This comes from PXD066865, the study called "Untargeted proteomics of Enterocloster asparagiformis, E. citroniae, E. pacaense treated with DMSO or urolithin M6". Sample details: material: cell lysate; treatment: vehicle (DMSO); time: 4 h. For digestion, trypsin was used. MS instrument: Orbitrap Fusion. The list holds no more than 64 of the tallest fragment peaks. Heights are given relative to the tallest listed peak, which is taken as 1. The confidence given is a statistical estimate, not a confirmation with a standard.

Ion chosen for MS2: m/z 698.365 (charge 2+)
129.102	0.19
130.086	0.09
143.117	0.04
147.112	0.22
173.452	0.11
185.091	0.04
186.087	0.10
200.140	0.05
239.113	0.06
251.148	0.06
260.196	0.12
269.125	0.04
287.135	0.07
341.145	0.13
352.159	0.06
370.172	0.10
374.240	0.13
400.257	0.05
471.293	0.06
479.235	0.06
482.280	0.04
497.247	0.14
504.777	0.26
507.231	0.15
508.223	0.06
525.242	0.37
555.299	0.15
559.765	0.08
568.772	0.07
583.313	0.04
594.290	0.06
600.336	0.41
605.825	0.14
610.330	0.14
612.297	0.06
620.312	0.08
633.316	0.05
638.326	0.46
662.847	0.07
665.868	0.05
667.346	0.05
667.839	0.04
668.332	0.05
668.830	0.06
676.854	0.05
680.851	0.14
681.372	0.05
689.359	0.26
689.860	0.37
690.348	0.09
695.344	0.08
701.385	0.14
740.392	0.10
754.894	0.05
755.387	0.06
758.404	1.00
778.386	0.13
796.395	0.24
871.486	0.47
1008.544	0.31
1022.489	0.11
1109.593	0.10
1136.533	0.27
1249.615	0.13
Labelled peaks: 129.102 y1-H2O+, 130.086 y1-NH3+, 147.112 y1+, 186.087 b2+, 239.113 int TH, 251.148 int HI, 260.196 y2+, 269.125 b3-H2O+, 287.135 b3+, 341.145 int PEN, 370.172 b4-H2O+, 374.240 y3+, 497.247 a5+, 504.777 y9++, 507.231 b5-H2O+, 525.242 b5+, 555.299 y10++, 559.765 b11-H2O++, 568.772 b11++, 583.313 y5-NH3+, 600.336 y5+, 605.825 y11++, 610.330 a6+, 620.312 b6-H2O+, 638.326 b6+, 662.847 y12++, 689.359 precursor-H2O++, 689.860 precursor-H2O++ iso1, 695.344 b7+, 701.385 y6+, 740.392 y7-H2O+, 758.404 y7+, 778.386 b8-H2O+, 796.395 b8+, 871.486 y8+, 1008.544 y9+, 1022.489 b10+, 1109.593 y10+, 1136.533 b11+, 1249.615 b12+
Best match: ANTTHIGTPENIK
Est. probability: 0.99
Alternatives: n/a
Modifications: none | Chemical formula: C59H98N18O21 | Monoisotopic mass: 1394.7154 Da | Backbone bonds with an ion: 11 of 12 | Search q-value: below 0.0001 | Precursor neutral mass: 1394.715 Da